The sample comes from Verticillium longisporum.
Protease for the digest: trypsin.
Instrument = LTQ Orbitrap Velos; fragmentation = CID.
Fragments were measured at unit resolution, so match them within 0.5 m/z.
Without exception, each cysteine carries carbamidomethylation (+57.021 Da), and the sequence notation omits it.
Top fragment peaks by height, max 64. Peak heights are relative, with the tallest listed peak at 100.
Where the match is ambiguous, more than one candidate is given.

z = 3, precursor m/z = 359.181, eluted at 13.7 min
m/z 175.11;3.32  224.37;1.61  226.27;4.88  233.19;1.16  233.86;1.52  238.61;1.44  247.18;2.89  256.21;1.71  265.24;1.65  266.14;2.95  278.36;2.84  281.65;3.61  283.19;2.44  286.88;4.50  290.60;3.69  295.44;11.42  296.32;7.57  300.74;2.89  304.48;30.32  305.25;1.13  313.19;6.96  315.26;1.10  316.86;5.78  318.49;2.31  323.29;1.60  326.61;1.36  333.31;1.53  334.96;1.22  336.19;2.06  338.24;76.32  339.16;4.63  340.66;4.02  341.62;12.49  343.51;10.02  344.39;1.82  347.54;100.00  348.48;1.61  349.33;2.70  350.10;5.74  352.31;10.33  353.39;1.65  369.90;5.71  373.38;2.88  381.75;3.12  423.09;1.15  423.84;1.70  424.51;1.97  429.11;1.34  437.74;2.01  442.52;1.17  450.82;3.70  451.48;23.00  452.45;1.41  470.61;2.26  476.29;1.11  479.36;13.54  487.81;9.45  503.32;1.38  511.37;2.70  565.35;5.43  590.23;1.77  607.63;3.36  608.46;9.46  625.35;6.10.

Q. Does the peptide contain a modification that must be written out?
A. No reportable modification.

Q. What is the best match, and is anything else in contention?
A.
1) TGHQSNLYR (0.99)

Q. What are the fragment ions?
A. 175.11 y(1), 283.19 y(4)^2+, 304.48 b(6)-H2O^2+, 338.24 y(2), 369.90 b(7)^2+, 451.48 b(8)^2+ or y(3), 487.81 y(8)^2+, 511.37 b(5), 565.35 y(4), 625.35 b(6)

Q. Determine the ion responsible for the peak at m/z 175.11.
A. It is y(1) at m/z 175.11: the last residue (R), charge 1+.